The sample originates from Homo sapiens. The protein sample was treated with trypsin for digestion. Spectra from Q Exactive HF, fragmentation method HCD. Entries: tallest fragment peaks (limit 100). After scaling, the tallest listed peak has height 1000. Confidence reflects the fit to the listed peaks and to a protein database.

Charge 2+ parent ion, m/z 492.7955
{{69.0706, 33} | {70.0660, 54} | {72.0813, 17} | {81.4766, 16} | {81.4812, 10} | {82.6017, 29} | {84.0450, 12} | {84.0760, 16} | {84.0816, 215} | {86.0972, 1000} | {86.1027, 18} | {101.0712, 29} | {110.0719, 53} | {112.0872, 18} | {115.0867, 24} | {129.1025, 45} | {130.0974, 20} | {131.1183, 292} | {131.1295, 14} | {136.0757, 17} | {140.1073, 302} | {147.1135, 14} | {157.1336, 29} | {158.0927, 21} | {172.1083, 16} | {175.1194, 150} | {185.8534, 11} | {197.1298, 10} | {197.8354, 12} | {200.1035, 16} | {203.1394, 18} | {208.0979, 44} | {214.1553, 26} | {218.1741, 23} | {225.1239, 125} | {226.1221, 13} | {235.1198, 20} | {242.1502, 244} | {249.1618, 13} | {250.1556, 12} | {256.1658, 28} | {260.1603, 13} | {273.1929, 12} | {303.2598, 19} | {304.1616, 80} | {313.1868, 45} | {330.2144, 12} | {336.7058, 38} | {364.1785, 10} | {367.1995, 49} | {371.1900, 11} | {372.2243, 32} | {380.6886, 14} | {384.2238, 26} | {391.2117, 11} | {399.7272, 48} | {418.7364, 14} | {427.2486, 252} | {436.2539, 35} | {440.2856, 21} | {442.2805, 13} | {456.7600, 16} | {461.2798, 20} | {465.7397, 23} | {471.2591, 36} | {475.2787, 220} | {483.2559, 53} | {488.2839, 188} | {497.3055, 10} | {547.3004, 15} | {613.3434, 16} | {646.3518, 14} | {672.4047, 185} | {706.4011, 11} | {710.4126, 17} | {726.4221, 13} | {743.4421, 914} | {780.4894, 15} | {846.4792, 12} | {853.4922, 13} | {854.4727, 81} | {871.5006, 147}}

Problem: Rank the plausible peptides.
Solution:
#1 IQAK(prop)K(prop)ER (prob. 0.90)

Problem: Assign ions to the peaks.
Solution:
Imm-E-18 84.0450
Imm-L/I 86.0972
Imm-Q 101.0712
Imm-R-17 112.0872
y1-17 158.0927
internal QA-28 172.1083
y1 175.1194
internal QA 200.1035
a2 214.1553
b2-17 225.1239
b2 242.1502
internal AK(prop) 256.1658
y2 304.1616
b3 313.1868
y4^2 336.7058
y5^2 372.2243
internal QAK(prop) 384.2238
y6-18^2 427.2486
y6^2 436.2539
internal AK(prop)K(prop) 440.2856
y3-17 471.2591
y3 488.2839
b4 497.3055
y4 672.4047
y5-17 726.4221
y5 743.4421
y6-18 853.4922
y6-17 854.4727
y6 871.5006

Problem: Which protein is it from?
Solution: Tyrosine-protein kinase BAZ1B (BAZ1B, Q9UIG0), residues 850 to 856 (shared; other genes: 1).

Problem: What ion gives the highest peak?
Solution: The ion observed at m/z 86.0972 is Imm-L/I. It represents the immonium ion of leucine or isoleucine.